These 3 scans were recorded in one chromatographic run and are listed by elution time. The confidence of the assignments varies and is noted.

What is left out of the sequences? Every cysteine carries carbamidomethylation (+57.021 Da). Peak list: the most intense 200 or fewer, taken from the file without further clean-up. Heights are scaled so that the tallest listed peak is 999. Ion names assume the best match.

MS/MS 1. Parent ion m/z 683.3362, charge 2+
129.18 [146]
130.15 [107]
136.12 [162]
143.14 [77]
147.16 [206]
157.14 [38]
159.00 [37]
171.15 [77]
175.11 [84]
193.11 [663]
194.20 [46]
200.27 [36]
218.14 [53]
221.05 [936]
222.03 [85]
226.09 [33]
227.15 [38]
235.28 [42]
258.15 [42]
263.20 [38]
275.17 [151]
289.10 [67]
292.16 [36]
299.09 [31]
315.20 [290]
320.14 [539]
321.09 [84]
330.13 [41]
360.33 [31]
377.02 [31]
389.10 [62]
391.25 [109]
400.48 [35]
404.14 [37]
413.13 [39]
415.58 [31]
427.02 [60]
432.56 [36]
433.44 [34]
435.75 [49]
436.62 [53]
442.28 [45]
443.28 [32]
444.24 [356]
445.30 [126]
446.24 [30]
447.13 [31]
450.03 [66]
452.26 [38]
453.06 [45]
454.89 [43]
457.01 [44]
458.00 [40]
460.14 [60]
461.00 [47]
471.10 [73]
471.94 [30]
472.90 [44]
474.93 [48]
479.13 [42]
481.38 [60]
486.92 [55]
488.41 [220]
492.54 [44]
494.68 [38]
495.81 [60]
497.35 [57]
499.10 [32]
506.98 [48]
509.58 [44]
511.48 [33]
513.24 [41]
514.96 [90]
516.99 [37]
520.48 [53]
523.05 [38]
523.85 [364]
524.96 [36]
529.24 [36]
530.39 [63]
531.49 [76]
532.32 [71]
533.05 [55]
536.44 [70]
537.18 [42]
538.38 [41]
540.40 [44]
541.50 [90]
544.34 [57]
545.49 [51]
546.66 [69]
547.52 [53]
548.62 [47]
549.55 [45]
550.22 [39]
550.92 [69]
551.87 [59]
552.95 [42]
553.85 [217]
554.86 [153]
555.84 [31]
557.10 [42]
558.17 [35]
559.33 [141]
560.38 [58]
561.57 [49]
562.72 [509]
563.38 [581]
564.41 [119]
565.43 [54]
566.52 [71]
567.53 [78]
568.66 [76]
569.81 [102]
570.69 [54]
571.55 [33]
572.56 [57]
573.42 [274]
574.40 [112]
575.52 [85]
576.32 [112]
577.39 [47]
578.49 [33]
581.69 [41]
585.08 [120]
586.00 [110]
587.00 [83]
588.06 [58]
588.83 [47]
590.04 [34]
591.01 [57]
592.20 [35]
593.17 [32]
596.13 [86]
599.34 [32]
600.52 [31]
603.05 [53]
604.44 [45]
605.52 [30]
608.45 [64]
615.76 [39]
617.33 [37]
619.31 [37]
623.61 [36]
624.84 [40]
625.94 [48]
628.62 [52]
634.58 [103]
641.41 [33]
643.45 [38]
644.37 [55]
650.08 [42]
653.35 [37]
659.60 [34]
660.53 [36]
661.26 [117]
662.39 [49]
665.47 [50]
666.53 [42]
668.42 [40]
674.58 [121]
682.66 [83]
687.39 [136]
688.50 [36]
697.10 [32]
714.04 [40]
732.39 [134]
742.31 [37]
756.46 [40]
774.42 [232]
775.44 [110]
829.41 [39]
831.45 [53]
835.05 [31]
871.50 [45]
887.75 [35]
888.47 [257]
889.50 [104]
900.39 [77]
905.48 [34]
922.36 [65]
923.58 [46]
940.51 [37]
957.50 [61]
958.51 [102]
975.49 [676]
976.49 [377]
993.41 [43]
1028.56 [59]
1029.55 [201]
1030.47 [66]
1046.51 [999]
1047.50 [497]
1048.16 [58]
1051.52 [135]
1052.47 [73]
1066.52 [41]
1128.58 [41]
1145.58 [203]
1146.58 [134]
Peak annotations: none
Best match: none found
Precursor neutral mass: 1364.658 Da

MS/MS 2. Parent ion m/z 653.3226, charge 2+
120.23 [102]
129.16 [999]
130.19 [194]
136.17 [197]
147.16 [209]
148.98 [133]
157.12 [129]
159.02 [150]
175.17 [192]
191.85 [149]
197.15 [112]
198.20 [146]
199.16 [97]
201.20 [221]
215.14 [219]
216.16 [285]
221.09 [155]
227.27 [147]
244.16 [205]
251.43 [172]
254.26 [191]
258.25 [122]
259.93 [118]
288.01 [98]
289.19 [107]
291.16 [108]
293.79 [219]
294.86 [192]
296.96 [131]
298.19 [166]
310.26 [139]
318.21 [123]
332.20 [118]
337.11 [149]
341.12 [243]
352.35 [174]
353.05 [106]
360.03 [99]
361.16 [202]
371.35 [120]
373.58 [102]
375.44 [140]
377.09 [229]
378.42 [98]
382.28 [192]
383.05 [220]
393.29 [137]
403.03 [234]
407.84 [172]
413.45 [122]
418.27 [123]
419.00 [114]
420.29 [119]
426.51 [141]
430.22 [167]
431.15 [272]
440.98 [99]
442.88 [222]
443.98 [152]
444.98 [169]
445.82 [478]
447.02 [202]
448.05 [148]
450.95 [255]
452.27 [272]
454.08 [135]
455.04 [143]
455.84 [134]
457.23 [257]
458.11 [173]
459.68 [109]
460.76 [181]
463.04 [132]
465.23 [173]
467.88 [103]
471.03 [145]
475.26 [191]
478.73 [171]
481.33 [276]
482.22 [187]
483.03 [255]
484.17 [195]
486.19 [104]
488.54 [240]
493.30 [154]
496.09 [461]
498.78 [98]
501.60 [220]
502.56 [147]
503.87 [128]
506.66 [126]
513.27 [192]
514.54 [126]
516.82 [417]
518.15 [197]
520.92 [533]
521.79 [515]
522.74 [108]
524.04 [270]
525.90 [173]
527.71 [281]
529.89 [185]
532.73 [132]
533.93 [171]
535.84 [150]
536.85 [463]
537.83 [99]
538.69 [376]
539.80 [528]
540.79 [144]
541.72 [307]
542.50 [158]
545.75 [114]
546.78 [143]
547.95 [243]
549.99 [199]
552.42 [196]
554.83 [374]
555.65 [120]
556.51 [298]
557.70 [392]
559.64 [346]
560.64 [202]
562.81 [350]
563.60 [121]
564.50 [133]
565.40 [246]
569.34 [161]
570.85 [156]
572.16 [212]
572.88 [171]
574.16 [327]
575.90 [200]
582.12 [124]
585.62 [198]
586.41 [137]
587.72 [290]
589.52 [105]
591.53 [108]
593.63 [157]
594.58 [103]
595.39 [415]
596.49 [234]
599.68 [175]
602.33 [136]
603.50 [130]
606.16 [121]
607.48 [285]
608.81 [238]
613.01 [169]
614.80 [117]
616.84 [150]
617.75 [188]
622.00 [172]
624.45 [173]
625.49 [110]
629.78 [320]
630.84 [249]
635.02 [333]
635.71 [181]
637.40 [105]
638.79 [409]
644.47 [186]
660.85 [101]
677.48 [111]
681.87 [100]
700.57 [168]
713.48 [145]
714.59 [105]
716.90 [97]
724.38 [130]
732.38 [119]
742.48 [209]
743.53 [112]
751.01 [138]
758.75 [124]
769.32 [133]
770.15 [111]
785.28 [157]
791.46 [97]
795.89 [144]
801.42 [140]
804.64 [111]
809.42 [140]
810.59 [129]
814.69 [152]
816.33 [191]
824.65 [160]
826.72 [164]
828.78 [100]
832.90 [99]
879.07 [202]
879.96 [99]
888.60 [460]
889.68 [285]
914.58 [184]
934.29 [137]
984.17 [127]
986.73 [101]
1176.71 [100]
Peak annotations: none
Best match: unknown
Precursor neutral mass: 1304.631 Da

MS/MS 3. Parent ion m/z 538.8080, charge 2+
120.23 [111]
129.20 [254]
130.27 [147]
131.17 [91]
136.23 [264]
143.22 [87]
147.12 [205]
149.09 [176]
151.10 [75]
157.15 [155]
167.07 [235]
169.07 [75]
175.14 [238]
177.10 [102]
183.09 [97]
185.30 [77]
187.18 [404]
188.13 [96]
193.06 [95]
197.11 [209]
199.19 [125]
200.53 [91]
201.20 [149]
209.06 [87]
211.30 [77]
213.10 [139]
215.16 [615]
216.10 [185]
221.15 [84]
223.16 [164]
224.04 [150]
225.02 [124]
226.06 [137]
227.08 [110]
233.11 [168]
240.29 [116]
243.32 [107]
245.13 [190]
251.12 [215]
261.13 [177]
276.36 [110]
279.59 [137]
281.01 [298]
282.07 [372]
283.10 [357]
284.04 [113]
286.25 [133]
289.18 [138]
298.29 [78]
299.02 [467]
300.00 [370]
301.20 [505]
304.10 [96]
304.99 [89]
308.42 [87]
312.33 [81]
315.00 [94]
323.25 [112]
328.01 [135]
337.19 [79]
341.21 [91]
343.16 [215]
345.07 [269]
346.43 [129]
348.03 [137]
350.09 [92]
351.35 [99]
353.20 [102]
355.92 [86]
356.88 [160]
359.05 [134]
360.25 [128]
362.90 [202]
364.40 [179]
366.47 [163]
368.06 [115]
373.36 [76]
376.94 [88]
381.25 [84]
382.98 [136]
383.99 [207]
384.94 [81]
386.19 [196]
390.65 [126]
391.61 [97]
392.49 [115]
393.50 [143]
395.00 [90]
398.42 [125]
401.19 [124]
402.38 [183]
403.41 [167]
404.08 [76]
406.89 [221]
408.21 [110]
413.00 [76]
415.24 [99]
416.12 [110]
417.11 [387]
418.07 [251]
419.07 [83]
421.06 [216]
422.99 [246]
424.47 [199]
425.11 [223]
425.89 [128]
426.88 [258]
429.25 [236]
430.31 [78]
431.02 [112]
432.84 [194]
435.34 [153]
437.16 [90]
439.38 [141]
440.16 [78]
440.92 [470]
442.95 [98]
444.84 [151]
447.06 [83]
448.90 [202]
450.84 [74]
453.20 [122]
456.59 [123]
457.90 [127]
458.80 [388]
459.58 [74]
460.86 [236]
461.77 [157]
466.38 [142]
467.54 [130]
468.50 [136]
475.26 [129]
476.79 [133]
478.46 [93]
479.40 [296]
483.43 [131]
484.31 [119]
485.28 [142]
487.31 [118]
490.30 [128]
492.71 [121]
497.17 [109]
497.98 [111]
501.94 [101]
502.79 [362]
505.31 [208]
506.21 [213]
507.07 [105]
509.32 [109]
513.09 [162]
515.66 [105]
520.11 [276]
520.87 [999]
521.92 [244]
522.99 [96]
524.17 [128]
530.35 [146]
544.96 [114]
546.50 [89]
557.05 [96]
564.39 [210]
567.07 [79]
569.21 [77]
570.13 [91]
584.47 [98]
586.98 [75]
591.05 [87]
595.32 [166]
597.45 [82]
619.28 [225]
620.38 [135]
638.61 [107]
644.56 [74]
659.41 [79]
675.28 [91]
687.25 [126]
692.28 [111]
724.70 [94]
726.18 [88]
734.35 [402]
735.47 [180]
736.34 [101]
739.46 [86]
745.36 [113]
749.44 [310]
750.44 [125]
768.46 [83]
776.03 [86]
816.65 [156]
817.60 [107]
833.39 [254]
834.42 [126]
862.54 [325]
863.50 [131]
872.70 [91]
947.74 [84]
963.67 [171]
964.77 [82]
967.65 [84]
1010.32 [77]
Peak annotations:
* 215.16 = b2
* 187.18 = a2
* 417.11 = y3
* 862.54 = y7
* 749.44 = y6
* 175.14 = y1
* 564.39 = y4
* 197.11 = b2-18
* 963.67 = y8
* 863.50 = y7 isotope
* 750.44 = y6 isotope
* 692.28 = y5
* 120.23 = Imm-F
* 304.10 = y2
* 964.77 = y8 isotope
Best match: LTLGQFIER 75%
Precursor neutral mass: 1075.601 Da

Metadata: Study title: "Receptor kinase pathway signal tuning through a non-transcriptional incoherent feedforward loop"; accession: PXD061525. Material from Arabidopsis thaliana was analysed. Peptides were generated by digestion with trypsin. Analysis was carried out on Orbitrap Fusion. Low-resolution MS/MS; allow 0.5 m/z on fragment masses.